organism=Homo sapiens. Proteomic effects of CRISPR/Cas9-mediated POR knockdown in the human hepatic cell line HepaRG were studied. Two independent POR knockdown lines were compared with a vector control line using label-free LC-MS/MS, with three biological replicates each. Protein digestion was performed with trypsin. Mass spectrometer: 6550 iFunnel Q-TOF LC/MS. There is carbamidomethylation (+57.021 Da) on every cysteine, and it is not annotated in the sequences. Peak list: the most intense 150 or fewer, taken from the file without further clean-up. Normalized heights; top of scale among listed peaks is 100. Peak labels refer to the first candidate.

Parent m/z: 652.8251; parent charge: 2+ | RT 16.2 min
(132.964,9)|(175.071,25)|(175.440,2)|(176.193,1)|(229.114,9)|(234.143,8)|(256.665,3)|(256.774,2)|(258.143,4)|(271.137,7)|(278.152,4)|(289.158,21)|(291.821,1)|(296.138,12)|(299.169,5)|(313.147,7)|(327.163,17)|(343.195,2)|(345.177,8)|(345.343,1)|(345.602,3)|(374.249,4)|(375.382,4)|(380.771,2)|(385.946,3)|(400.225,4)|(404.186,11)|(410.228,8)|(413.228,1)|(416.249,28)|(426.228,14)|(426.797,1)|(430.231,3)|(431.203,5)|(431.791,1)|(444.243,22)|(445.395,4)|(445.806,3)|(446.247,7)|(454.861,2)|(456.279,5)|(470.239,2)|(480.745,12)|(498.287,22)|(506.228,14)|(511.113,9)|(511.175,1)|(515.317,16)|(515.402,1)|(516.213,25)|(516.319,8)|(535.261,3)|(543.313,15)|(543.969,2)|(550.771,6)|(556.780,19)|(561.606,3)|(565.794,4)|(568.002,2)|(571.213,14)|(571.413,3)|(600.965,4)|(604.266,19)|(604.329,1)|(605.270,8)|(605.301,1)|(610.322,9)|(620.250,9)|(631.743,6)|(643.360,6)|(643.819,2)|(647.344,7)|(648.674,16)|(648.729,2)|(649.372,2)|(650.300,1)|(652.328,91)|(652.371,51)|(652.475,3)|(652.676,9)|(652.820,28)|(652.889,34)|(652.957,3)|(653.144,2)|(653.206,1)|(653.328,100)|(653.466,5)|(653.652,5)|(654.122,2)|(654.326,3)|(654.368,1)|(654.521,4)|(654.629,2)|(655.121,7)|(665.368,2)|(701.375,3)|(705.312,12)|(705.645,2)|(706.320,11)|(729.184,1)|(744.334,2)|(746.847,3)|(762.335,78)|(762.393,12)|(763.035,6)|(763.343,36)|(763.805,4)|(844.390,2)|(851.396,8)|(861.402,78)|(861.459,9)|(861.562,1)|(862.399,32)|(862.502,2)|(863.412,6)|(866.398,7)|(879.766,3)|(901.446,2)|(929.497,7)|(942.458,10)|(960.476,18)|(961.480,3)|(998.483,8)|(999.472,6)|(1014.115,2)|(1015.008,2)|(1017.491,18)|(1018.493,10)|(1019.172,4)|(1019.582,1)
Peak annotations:
289.158,y(2)+ +NR
404.186,y(3)+ +D
604.266,y(5)+ +AE
705.312,y(6)+ +T
762.335,y(7)+ +G
861.402,y(8)+ +V
431.203,y(8)++
960.476,y(9)+ +V
480.745,y(9)++
1017.491,y(10)+ +G
565.794,y(11)++ +I
175.071,b(2)+ +SS
345.177,b(4)+ +IG
444.243,b(5)+ +V
543.313,b(6)+ +V
701.375,b(8)+ +GT
901.446,b(10)+ +AE
516.213,y(4)-NH3+
744.334,y(7)-H2O+
844.390,y(8)-NH3+
942.458,y(9)-H2O+
999.472,y(10)-H2O+
556.780,y(11)-H2O++
327.163,b(4)-H2O+
426.228,b(5)-H2O+
998.483,b(11)-H2O+
416.249,a(5)+
515.317,a(6)+
643.819,parent-H2O++
652.820,parent++
258.143,int SIG
516.319,a(6)+ M+1
605.270,y(5)+ M+1
706.320,y(6)+ M+1
763.343,y(7)+ M+1
862.399,y(8)+ M+1
961.480,y(9)+ M+1
1018.493,y(10)+ M+1
Candidate: SSIGVVGTAEDNR
Reliability: 0.99
Not ruled out: nothing close
Precursor error: -0.9 ppm | Backbone bonds with an ion: 9 of 12 | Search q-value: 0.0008 | Precursor neutral mass: 1303.636 Da | Stretches of unproven order: A9-E10, N12-R13